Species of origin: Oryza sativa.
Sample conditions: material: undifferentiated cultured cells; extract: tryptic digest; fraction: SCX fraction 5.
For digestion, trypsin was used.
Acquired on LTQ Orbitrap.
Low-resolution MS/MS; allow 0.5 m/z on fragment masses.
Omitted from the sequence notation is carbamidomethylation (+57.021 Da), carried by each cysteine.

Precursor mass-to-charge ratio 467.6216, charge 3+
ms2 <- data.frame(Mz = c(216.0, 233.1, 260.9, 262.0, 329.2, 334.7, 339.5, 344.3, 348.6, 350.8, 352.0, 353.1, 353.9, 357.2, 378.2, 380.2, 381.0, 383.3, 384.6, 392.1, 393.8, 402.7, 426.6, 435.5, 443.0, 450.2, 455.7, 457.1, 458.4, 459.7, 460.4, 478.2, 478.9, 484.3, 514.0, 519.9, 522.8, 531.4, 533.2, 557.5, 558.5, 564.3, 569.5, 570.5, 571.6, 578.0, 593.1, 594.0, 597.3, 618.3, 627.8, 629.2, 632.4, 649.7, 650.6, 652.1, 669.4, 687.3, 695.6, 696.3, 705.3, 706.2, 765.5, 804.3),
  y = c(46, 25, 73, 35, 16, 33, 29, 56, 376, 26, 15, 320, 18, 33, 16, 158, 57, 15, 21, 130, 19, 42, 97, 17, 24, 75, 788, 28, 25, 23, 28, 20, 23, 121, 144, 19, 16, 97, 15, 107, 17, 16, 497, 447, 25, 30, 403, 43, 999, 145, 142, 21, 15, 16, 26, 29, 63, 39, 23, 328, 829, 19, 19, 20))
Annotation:
| m/z | ion |
|---|---|
| 531.4 | y5+ |
| 618.3 | y6+ +S |
| 705.3 | y7+ +S |
| 353.1 | y7++ |
| 804.3 | y8+ +V |
| 402.7 | y8++ |
| 484.3 | b4+ |
| 597.3 | b5+ +L |
| 696.3 | b6+ +V |
| 348.6 | b6++ |
| 392.1 | b7++ +S |
| 627.8 | b12++ |
| 687.3 | y7-H2O+ |
| 426.6 | b8-H2O++ |
| 706.2 | y7+ isotope |
Proposed sequence: RVIDLVSSADVVK
Conf.: 99%
Also possible: none in contention
Modified residues: none; Elemental formula: C61H109N17O20; Calculated monoisotopic mass: 1399.8035 Da; Error: +28.2 ppm; Share of listed intensity explained: 50%; Bond coverage: 6 of 12; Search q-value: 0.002; Protein's organism: Oryza sativa; Order not fixed by the main ion series: R1-D4, A9-V12